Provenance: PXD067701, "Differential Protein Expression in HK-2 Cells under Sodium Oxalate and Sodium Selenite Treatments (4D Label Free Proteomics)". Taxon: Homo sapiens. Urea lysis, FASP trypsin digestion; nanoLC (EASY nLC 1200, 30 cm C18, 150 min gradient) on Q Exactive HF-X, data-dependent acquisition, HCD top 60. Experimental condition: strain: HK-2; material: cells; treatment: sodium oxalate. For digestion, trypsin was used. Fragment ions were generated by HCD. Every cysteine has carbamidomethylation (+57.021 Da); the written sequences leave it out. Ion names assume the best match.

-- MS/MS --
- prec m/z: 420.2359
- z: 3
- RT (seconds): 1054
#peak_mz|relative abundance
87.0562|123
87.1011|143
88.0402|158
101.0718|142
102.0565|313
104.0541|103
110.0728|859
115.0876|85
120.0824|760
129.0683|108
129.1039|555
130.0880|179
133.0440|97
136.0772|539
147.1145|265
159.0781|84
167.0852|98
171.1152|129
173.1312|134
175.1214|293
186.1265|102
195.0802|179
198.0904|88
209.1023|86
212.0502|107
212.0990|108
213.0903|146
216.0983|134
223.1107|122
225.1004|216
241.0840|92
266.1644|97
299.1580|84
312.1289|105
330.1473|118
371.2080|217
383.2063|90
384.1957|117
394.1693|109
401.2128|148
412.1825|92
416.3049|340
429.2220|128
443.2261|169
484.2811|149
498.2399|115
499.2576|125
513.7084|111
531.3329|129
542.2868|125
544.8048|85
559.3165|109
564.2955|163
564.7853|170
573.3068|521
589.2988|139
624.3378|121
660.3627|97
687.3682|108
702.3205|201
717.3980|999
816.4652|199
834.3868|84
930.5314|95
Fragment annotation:
* 147.1145 = y1 +K
* 416.3049 = y3 +IR
* 531.3329 = y4 +D
* 266.1644 = y4++
* 660.3627 = y5 +E
* 717.3980 = y6 +G
* 816.4652 = y7 +V
* 544.8048 = y10++ +GTN
* 573.3068 = y11++ +G
* 171.1152 = b2 +IG
* 443.2261 = b5 +GTN
* 542.2868 = b6 +V
* 129.1039 = y1-H2O
* 130.0880 = y1-NH3
* 564.2955 = y11-H2O++
* 564.7853 = y11-NH3++
* 198.0904 = int GGT-H2O
* 216.0983 = int GGT
* 330.1473 = int GGTN
* 87.0562 = imm(N)
* 88.0402 = imm(D)
* 102.0565 = imm(E)
Candidate: IGGTNVGEDIRK (99%)
Modified residues: none
Chemical formula: C52H91N17O19
Calculated monoisotopic mass: 1257.6677 Da
Explained intensity: 42%
Bonds covered: 8 of 11
Residues whose order the peaks leave open: G3-N5, I10-R11